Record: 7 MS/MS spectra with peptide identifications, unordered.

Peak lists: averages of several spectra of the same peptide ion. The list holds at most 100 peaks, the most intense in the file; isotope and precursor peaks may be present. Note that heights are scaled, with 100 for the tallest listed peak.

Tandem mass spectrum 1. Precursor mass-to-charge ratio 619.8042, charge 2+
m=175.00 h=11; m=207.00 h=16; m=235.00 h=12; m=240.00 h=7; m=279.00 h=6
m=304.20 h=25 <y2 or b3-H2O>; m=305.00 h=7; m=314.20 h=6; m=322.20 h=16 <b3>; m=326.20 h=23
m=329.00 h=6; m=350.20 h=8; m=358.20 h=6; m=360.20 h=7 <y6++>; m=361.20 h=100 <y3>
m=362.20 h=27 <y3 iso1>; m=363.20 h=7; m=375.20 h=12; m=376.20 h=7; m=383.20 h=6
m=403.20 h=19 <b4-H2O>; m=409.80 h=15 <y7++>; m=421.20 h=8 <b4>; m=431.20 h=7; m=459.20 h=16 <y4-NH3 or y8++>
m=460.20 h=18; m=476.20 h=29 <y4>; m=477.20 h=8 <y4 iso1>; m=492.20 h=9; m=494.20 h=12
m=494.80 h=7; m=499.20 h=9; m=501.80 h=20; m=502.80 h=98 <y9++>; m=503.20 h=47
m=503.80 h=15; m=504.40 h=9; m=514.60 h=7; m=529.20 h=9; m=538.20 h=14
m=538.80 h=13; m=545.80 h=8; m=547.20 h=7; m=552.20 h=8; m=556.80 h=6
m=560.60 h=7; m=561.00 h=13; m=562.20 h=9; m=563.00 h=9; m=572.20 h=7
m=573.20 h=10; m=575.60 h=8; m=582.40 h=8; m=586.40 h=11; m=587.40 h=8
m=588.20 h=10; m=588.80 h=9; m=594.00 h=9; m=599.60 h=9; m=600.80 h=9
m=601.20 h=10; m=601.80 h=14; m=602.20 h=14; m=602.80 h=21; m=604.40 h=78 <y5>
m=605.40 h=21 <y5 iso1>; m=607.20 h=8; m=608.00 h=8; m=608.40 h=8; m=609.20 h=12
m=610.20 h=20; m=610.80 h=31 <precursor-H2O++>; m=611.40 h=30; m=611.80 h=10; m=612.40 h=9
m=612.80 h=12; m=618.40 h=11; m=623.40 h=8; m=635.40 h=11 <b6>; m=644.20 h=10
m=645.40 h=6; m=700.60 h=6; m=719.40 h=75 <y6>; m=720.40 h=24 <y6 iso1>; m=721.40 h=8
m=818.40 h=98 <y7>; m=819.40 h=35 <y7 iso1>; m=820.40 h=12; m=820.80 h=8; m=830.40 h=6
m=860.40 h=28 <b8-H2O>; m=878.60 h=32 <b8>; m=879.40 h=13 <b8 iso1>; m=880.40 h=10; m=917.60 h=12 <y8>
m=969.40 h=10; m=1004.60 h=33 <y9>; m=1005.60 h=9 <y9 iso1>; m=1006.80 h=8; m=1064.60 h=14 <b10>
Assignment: YASVVDKDGER, probability 99%

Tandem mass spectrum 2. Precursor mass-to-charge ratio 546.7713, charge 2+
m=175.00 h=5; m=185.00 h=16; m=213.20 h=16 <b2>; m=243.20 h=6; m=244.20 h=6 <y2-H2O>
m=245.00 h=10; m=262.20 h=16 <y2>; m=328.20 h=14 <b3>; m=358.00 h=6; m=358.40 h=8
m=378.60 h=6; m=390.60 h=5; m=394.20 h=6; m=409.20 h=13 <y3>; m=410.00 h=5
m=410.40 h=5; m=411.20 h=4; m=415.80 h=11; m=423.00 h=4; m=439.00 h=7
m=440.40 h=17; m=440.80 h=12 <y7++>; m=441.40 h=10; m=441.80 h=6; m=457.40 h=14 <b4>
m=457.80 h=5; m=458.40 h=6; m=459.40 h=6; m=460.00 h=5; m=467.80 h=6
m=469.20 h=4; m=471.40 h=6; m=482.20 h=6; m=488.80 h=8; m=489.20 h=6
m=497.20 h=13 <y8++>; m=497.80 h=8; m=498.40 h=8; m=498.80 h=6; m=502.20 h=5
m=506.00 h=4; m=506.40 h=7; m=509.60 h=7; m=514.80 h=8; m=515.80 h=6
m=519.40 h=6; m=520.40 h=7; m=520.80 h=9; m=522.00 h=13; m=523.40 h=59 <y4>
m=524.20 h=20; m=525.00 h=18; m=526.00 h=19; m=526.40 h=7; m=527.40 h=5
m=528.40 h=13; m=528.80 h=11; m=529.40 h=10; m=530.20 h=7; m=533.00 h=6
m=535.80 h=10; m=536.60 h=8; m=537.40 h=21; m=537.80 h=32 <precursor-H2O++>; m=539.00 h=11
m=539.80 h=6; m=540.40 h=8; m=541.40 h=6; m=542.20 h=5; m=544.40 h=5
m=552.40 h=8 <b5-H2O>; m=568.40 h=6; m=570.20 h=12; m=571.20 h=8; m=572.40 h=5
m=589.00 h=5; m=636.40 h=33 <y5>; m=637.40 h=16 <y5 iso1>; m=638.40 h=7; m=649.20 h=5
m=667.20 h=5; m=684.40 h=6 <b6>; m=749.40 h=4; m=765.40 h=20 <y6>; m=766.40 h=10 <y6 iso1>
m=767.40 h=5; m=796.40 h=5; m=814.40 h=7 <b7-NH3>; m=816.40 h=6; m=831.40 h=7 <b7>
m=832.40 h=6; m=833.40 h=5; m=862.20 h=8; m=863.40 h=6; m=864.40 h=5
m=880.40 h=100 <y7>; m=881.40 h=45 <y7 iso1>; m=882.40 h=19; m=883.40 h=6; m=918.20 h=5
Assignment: VLDELNM[+15.9949]SR, probability 99%

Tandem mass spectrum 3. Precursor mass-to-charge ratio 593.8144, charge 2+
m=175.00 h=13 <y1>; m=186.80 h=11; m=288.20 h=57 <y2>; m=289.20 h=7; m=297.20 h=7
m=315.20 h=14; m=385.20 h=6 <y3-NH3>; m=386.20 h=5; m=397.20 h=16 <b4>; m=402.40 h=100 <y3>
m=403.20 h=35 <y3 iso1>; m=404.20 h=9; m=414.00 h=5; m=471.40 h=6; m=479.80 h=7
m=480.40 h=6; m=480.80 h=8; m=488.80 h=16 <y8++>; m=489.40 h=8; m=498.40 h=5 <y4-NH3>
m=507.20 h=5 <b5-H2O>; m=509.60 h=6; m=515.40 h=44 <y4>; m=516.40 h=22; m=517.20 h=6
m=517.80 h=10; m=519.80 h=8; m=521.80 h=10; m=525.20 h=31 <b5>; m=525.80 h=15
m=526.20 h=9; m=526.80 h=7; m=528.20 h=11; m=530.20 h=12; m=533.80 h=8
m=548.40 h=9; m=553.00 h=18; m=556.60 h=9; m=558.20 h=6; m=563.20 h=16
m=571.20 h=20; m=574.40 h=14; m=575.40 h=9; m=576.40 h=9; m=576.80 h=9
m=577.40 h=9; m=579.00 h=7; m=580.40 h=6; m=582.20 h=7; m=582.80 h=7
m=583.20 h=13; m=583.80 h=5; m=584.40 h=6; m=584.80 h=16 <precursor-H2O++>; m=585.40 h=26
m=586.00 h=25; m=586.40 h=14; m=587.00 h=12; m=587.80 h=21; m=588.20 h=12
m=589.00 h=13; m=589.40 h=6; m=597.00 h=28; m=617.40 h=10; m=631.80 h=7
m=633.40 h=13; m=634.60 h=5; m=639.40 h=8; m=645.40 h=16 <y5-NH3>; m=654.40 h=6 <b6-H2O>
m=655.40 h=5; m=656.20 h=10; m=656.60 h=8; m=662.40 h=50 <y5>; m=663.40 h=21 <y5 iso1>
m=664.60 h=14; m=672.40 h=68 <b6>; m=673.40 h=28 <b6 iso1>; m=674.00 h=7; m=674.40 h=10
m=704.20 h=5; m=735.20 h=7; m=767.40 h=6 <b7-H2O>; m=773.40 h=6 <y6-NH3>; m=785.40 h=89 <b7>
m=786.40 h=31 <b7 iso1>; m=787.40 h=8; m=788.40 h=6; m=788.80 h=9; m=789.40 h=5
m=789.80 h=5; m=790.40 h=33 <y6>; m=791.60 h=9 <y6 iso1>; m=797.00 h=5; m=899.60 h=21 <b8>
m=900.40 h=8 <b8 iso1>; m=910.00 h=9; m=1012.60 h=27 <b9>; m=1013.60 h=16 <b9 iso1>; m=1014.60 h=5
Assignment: Q[-17.0265]VGEQFLNIR, probability 99%

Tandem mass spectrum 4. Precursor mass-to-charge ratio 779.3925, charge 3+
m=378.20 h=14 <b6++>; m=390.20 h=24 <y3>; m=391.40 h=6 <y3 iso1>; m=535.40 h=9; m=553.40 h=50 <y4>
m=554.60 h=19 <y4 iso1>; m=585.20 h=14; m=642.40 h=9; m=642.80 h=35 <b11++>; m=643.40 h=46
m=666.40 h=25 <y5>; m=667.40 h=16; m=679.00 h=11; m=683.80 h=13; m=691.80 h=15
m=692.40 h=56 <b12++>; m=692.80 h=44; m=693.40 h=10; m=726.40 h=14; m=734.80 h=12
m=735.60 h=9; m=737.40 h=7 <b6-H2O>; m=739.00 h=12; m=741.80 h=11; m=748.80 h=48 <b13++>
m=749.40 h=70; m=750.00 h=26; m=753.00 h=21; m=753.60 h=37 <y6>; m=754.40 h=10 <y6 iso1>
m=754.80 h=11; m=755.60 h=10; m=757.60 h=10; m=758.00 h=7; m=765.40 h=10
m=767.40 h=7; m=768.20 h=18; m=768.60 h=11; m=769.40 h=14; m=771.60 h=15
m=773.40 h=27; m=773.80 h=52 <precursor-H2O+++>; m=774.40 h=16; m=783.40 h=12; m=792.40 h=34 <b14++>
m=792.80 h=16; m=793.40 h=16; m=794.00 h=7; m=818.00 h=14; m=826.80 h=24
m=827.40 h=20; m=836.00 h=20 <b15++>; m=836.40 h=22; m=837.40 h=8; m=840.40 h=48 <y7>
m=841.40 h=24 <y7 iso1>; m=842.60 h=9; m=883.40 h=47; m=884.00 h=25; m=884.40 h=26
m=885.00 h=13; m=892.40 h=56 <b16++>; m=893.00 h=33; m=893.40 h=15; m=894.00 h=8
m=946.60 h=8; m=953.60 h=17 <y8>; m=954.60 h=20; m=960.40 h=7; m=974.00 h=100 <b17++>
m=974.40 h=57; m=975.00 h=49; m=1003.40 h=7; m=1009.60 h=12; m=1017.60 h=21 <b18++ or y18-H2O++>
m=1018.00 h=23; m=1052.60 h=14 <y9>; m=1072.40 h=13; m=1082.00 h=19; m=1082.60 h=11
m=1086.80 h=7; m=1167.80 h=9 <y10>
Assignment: RQFGEHITEADVISSLYSQR, probability 99%

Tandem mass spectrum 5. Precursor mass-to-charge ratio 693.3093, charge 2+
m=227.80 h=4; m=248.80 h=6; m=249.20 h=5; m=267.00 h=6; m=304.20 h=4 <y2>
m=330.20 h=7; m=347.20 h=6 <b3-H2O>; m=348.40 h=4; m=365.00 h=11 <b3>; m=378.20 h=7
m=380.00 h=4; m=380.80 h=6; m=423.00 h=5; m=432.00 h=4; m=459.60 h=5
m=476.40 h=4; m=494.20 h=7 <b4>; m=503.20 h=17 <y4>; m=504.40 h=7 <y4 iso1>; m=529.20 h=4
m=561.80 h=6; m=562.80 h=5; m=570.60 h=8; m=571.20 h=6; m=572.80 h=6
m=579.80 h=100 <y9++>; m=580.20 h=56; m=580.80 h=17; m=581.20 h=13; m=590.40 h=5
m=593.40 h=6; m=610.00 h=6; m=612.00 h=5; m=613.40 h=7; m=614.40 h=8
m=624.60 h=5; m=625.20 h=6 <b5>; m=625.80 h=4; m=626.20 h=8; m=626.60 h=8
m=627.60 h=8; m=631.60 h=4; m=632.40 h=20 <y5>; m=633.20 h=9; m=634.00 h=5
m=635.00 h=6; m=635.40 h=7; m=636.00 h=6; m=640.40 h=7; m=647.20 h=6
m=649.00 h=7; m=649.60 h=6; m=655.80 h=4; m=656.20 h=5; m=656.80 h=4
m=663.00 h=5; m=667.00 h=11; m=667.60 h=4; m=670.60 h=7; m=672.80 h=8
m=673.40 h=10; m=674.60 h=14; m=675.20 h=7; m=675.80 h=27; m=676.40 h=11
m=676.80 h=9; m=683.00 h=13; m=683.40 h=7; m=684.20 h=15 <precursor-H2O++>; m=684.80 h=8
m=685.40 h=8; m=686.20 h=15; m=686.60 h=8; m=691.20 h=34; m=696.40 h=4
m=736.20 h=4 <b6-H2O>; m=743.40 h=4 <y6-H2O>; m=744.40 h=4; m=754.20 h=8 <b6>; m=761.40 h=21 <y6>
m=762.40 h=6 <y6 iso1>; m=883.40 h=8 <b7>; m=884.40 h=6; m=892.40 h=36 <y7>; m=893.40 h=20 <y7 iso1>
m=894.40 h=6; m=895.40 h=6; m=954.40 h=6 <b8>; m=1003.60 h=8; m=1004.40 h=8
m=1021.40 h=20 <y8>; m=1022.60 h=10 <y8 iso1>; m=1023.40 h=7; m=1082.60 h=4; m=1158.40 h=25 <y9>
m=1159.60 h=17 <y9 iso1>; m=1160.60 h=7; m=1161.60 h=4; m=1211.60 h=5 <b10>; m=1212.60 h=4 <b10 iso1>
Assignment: VQHEMEEAQER, probability 99%

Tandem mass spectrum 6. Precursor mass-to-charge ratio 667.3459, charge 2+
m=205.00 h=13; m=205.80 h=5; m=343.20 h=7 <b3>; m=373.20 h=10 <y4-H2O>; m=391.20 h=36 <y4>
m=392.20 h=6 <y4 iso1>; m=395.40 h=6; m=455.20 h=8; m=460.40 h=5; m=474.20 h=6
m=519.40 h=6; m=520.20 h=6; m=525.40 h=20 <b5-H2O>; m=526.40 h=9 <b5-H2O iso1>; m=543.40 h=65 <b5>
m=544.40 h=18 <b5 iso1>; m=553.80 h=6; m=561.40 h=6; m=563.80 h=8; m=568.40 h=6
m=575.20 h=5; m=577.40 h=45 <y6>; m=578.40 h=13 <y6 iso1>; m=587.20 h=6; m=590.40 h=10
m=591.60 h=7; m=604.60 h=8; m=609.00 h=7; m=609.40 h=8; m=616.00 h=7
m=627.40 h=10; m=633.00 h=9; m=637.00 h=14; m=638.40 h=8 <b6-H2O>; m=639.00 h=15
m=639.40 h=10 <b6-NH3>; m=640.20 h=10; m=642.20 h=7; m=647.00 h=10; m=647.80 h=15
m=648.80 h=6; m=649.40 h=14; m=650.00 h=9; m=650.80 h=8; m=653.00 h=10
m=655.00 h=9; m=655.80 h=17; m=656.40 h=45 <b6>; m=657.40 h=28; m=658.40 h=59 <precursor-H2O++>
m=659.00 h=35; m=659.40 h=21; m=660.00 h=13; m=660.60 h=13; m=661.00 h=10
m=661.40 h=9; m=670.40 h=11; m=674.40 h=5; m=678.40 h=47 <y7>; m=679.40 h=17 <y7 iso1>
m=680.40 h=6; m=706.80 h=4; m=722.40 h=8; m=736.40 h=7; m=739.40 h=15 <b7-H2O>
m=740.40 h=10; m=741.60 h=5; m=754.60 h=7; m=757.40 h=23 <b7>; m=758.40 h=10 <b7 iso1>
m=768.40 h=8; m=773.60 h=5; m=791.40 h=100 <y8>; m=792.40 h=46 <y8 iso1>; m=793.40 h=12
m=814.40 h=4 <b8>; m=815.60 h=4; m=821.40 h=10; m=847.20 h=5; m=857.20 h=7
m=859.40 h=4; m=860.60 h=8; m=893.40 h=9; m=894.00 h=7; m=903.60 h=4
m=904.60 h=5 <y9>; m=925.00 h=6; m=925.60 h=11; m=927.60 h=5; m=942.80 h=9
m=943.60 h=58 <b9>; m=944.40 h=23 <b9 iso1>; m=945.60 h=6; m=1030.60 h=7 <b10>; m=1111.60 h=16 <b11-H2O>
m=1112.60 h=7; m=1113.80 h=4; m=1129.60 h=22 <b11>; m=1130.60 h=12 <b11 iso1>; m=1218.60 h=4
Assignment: VDQSILTGESVSV, probability 99%

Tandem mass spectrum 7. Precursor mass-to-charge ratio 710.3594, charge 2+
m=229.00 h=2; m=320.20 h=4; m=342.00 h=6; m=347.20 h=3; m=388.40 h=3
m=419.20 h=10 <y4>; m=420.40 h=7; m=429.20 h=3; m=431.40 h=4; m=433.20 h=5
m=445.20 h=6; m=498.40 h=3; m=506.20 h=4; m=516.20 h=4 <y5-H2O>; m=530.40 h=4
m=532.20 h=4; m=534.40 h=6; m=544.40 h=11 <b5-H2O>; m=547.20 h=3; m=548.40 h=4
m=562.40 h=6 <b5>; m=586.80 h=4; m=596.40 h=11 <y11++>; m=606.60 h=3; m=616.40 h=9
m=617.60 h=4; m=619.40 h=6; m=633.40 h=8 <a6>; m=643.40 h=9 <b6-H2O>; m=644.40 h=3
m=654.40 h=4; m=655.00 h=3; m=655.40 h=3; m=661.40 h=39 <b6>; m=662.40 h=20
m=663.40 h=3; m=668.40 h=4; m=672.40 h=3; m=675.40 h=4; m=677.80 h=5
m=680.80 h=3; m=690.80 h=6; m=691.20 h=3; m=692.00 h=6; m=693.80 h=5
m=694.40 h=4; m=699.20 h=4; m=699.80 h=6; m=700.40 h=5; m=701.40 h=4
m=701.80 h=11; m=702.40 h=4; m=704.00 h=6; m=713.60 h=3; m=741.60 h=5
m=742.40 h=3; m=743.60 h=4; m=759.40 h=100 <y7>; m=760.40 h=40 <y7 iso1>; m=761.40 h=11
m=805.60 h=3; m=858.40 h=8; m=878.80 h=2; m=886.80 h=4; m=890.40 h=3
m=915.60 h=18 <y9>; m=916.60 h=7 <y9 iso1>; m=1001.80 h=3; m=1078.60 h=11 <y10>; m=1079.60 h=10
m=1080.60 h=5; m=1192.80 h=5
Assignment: VEIYGVPQDNASK, probability 99%

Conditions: Sampled organism(s): Danio rerio. Acquired with CID fragmentation. Fragment masses are of low resolution, good to about 0.5 m/z.